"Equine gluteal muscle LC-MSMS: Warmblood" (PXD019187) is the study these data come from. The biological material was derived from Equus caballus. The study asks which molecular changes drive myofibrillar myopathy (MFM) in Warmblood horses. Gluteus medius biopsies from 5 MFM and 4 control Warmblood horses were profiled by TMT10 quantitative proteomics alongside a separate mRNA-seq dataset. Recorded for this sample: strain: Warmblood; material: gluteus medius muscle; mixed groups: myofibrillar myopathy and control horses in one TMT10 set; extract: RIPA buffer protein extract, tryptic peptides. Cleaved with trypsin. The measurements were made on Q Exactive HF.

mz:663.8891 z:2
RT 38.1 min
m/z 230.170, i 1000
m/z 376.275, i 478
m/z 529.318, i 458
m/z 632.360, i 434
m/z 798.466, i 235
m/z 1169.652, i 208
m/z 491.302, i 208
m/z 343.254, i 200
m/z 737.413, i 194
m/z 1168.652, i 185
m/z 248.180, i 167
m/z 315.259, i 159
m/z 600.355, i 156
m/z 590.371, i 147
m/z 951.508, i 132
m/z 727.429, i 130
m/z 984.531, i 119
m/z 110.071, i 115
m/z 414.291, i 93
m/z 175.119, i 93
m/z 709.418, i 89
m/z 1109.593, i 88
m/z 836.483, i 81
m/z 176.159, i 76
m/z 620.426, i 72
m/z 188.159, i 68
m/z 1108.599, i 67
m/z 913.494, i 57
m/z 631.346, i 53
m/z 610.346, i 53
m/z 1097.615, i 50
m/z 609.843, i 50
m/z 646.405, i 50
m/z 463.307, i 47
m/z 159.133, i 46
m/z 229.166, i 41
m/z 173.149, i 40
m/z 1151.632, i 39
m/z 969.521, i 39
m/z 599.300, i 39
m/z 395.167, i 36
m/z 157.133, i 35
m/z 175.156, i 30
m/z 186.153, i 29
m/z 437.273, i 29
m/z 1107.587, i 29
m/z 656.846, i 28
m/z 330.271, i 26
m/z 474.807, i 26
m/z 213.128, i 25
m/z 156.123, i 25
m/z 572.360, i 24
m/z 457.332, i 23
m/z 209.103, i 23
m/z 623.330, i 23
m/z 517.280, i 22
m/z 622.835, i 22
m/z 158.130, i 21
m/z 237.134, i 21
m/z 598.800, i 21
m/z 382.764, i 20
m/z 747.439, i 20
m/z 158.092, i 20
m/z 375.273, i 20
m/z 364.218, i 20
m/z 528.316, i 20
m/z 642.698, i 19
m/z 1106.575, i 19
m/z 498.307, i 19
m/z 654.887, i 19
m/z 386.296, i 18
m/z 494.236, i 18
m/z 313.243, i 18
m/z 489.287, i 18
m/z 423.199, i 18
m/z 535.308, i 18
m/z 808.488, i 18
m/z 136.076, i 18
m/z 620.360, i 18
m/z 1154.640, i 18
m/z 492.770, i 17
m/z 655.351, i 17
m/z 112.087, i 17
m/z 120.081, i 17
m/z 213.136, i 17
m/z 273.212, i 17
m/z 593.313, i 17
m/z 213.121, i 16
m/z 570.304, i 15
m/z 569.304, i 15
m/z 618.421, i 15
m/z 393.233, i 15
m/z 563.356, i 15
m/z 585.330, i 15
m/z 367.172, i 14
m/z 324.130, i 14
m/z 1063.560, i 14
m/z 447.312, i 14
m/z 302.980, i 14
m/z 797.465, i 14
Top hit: [TMT6plex]-IADAHVDK[TMT6plex]
Confidence: confident, 99%
Elemental formula: C53[13C]8H101N13[15N]2O17
Calculated monoisotopic mass: 1325.7709 Da
Precursor error: -5.5 ppm
Protein: Histidine-rich glycoprotein (hrg, A0A915VF08)
Measured neutral mass: 1325.764 Da
Peak assignments: 376.275: y1+ +K[TMT6plex]; 491.302: y2+ +D; 590.371: y3+ +V; 727.429: y4+ +H; 364.218: y4++; 798.466: y5+ +A; 913.494: y6+ +D; 984.531: y7+ +A; 492.770: y7++; 343.254: b1+ +[TMT6plex]-I; 414.291: b2+ +A; 529.318: b3+ +D; 600.355: b4+ +A; 737.413: b5+ +H; 836.483: b6+ +V; 951.508: b7+ +D; 572.360: y3-H2O+; 709.418: y4-H2O+; 315.259: a1+; 386.296: a2+; 808.488: a6+; 654.887: precursor-H2O++; 209.103: internal AH; 237.134: internal HV; 324.130: internal DAH; 395.167: internal ADAH; 423.199: internal DAHV; 110.071: Imm-H; 230.170: tag ion